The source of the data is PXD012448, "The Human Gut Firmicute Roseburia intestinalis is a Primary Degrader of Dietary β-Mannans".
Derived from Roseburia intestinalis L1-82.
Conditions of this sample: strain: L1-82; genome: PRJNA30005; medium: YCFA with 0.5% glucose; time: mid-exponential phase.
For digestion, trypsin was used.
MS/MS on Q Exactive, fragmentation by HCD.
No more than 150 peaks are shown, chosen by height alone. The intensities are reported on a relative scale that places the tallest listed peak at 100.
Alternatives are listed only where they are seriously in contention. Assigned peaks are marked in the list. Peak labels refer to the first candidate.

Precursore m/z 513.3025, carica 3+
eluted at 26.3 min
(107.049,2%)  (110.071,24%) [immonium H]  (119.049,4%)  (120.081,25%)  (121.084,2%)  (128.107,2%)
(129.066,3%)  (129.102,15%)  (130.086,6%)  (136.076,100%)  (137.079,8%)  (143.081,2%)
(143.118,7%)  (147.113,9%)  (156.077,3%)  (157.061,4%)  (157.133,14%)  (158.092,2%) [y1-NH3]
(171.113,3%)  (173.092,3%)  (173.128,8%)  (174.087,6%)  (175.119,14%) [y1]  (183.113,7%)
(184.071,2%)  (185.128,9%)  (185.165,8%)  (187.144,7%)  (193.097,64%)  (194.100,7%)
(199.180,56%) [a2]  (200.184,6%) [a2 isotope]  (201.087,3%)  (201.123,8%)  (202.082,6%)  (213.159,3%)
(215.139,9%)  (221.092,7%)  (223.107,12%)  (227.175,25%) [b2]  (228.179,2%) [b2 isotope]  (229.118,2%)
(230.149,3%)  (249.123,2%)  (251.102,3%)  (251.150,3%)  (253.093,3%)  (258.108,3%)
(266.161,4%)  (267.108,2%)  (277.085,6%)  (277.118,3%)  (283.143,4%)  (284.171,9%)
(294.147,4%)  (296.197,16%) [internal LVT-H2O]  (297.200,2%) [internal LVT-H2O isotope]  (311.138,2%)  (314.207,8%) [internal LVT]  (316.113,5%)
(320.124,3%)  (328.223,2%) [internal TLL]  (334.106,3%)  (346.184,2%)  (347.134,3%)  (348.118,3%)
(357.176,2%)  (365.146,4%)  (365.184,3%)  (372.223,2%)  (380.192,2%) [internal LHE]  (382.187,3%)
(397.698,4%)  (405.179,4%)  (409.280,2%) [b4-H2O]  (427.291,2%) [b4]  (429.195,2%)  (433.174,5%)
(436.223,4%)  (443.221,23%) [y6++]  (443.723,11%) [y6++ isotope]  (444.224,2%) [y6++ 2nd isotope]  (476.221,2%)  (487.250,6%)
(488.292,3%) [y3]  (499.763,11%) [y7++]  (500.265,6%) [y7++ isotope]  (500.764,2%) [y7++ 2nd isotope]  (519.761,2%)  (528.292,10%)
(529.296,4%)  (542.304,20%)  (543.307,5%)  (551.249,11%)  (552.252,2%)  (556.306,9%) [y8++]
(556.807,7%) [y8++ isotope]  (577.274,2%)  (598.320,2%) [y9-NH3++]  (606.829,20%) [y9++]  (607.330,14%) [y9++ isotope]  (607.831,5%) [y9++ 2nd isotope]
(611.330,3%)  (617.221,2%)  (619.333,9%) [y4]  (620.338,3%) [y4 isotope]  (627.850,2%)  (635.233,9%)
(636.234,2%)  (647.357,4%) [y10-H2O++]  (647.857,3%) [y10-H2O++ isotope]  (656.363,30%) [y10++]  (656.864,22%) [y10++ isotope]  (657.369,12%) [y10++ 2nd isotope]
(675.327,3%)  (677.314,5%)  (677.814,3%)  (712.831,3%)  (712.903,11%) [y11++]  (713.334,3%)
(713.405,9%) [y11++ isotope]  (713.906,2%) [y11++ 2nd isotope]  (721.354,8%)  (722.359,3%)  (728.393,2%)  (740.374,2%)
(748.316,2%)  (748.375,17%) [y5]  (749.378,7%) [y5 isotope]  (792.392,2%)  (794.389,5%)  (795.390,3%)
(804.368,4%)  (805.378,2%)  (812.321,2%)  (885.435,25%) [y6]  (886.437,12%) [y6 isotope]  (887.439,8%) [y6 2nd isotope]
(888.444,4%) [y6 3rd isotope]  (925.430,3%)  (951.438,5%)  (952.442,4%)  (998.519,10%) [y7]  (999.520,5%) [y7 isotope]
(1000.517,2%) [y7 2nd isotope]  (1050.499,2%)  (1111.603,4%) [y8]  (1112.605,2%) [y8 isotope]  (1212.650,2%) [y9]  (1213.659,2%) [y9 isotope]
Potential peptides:
1) ILVTLLHEMQK(+57.02)R (0.70)